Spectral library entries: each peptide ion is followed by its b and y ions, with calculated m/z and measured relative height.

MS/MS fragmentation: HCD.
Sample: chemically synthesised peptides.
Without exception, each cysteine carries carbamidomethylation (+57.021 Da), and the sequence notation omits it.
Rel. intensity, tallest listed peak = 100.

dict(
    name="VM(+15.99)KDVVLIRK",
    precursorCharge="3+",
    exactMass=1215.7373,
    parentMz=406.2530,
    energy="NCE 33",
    peak_list={147.113: (6, "y1+"), 208.653: (2, "y3++"), 245.620: (3, "b4++"), 247.111: (8, "b2+"), 265.195: (8, "y4++"), 295.154: (3, "b5++"), 303.214: (10, "y2+"), 314.729: (2, "y5++"), 375.206: (3, "b3+"), 416.298: (49, "y3+"), 421.777: (3, "y7++"), 485.824: (6, "y8++"), 490.233: (22, "b4+"), 529.382: (100, "y4+"), 559.342: (5, "y9++"), 589.301: (19, "b5+"), 628.450: (25, "y5+"), 688.370: (2, "b6+"), 727.519: (12, "y6+"), 842.546: (21, "y7+")}
)

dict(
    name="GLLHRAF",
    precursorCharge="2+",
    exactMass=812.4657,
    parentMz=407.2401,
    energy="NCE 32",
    peak_list={166.086: (3, "y1+"), 171.113: (14, "b2+"), 237.123: (1, "y2+"), 265.645: (45, "y4++"), 289.182: (5, "b5++"), 322.187: (26, "y5++"), 324.701: (1, "b6++"), 378.729: (4, "y6++"), 393.224: (23, "y3+"), 530.283: (100, "y4+"), 577.357: (1, "b5+"), 643.367: (75, "y5+")}
)

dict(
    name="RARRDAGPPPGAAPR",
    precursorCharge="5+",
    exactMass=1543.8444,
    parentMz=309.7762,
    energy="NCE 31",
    peak_list={136.589: (2, "y2++"), 175.119: (27, "y1+"), 219.130: (18, "b5+++"), 242.809: (12, "b6+++"), 261.816: (100, "b7+++"), 270.677: (1, "b4++"), 272.172: (34, "y2+"), 294.167: (94, "b8+++"), 326.518: (27, "b9+++"), 328.191: (2, "b5++"), 343.209: (12, "y3+"), 358.869: (1, "b10+++"), 363.710: (3, "b6++"), 377.876: (3, "b11+++"), 392.220: (15, "b7++"), 414.246: (11, "y4+"), 440.747: (4, "b8++"), 471.267: (20, "y5+"), 566.310: (6, "b11++"), 568.320: (4, "y6+")}
)

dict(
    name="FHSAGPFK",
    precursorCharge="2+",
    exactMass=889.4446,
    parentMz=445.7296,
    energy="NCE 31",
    peak_list={147.113: (25, "y1+"), 285.135: (72, "b2+"), 294.181: (6, "y2+"), 299.143: (5, "b6++"), 372.195: (72, "y7++"), 391.234: (12, "y3+"), 443.204: (2, "b4+"), 448.255: (21, "y4+"), 500.225: (14, "b5+"), 519.293: (16, "y5+"), 597.278: (8, "b6+"), 606.325: (100, "y6+"), 743.383: (8, "y7+"), 744.346: (5, "b7+")}
)

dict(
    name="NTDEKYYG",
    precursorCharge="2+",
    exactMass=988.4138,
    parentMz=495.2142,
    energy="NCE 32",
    peak_list={216.098: (65, "b2+"), 239.103: (100, "y2+"), 331.125: (7, "b3+"), 402.166: (19, "y3+"), 438.193: (8, "y7++"), 460.167: (23, "b4+"), 530.261: (50, "y4+"), 588.262: (7, "b5+"), 659.304: (49, "y5+"), 751.326: (50, "b6+"), 774.330: (55, "y6+"), 875.378: (10, "y7+")}
)

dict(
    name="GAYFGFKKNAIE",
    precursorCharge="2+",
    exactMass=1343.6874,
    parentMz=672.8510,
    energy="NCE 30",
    peak_list={129.066: (9, "b2+"), 148.060: (13, "y1+"), 261.145: (24, "y2+"), 292.129: (100, "b3+"), 453.756: (17, "y8++"), 496.219: (4, "b5+"), 507.264: (4, "b9++"), 527.290: (46, "y9++"), 542.782: (26, "b10++"), 574.320: (16, "y5+"), 599.324: (37, "b11++"), 608.822: (49, "y10++"), 643.287: (9, "b6+"), 644.340: (13, "y11++"), 702.414: (25, "y6+"), 849.483: (14, "y7+"), 899.477: (7, "b8+"), 906.504: (97, "y8+"), 1013.520: (4, "b9+"), 1053.573: (31, "y9+"), 1084.557: (22, "b10+")}
)

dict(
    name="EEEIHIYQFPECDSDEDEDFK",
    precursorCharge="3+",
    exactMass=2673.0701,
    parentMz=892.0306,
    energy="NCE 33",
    peak_list={147.113: (39, "y1+"), 259.092: (6, "b2+"), 294.181: (78, "y2+"), 388.135: (21, "b3+"), 409.208: (28, "y3+"), 521.746: (8, "b8++"), 538.251: (26, "y4+"), 638.278: (100, "b5+"), 653.278: (26, "y5+"), 743.270: (91, "y12++"), 751.362: (79, "b6+"), 782.320: (35, "y6+"), 816.804: (27, "y13++"), 914.425: (64, "b7+"), 984.379: (72, "y8+"), 1042.484: (94, "b8+"), 1099.406: (62, "y9+"), 1189.552: (68, "b9+"), 1259.437: (66, "y10+"), 1388.479: (24, "y11+"), 1485.532: (48, "y12+")}
)

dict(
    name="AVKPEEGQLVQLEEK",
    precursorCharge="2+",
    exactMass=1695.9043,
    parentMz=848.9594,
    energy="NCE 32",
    peak_list={147.113: (9, "y1+"), 171.113: (5, "b2+"), 276.155: (11, "y2+"), 299.208: (3, "b3+"), 396.261: (3, "b4+"), 405.198: (8, "y3+"), 518.282: (10, "y4+"), 646.341: (16, "y5+"), 699.859: (25, "y12++"), 745.409: (10, "y6+"), 763.907: (44, "y13++"), 839.426: (3, "b8+"), 858.493: (8, "y7+"), 952.510: (1, "b9+"), 986.552: (4, "y8+"), 1043.573: (16, "y9+"), 1051.578: (5, "b10+"), 1172.616: (14, "y10+"), 1179.637: (4, "b11+"), 1301.658: (8, "y11+"), 1398.711: (100, "y12+"), 1421.763: (3, "b13+")}
)

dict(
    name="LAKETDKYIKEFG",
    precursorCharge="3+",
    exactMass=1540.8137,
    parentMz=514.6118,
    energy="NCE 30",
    peak_list={185.128: (36, "b2+"), 223.108: (40, "y2+"), 313.223: (4, "b3+"), 352.150: (7, "y3+"), 378.700: (11, "y6++"), 393.721: (10, "b7++"), 442.266: (13, "b4+"), 442.747: (20, "y7++"), 475.253: (18, "b8++"), 480.245: (54, "y4+"), 500.261: (4, "y8++"), 531.795: (6, "b9++"), 543.314: (5, "b5+"), 550.785: (11, "y9++"), 593.329: (40, "y5+"), 595.843: (7, "b10++"), 615.306: (24, "y10++"), 658.341: (21, "b6+"), 660.364: (18, "b11++"), 679.354: (97, "y11++"), 714.872: (100, "y12++"), 733.898: (4, "b12++"), 756.393: (26, "y6+"), 786.436: (12, "b7+"), 884.488: (5, "y7+"), 949.499: (6, "b8+"), 999.515: (2, "y8+"), 1100.562: (4, "y9+"), 1229.605: (6, "y10+")}
)

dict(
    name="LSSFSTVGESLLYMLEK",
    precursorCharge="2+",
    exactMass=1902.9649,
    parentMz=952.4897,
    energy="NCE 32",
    peak_list={147.113: (11, "y1+"), 201.123: (21, "b2+"), 276.155: (15, "y2+"), 288.155: (9, "b3+"), 389.239: (25, "y3+"), 435.224: (5, "b4+"), 520.280: (45, "y4+"), 522.256: (4, "b5+"), 563.297: (4, "y9++"), 623.304: (1, "b6+"), 683.343: (47, "y5+"), 722.372: (2, "b7+"), 796.427: (24, "y6+"), 909.511: (10, "y7+"), 996.543: (24, "y8+"), 1125.586: (14, "y9+"), 1182.608: (100, "y10+"), 1281.676: (29, "y11+"), 1382.724: (22, "y12+"), 1469.756: (26, "y13+"), 1616.824: (3, "y14+"), 1703.856: (2, "y15+")}
)